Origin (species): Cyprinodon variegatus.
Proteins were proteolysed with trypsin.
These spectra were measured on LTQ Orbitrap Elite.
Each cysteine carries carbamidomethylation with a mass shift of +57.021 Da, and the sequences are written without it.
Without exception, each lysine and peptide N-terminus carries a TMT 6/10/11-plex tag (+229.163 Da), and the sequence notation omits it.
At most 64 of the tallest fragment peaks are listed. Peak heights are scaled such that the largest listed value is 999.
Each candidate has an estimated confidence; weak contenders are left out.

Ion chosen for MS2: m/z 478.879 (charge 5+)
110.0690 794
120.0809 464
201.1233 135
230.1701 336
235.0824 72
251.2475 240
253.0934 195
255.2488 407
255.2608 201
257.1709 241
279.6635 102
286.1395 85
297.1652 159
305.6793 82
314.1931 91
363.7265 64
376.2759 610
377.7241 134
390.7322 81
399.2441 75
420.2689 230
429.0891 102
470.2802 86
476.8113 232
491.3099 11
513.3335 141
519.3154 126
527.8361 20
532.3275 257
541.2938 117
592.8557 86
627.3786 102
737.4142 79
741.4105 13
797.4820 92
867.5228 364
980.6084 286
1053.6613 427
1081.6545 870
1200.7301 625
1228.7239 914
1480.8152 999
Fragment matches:
1480.8152,b11
1228.7239,b9
1081.6545,b8
110.0690,immonium H
1200.7301,a9
376.2759,y1
120.0809,immonium F
1053.6613,a8
867.5228,b6
230.1701,cleaved tag
980.6084,b7
532.3275,b8-H2O++
257.1709,y2++
253.0934,HD internal
513.3335,y2
377.7241,b5++
541.2938,b3-NH3
627.3786,y3
279.6635,b3++
797.4820,y5
314.1931,y3++
286.1395,DIG internal
305.6793,y3-NH3++
390.7322,y5-NH3++
737.4142,b5-NH3
399.2441,y5++
Best hit: GDRPVILTFHDIGLNHK
Assignment confidence: 99%
Modified residues: only the fixed ones; Monoisotopic mass: 2389.3636 Da; Bond coverage: 11 of 16; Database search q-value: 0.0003; Neutral mass: 2389.359 Da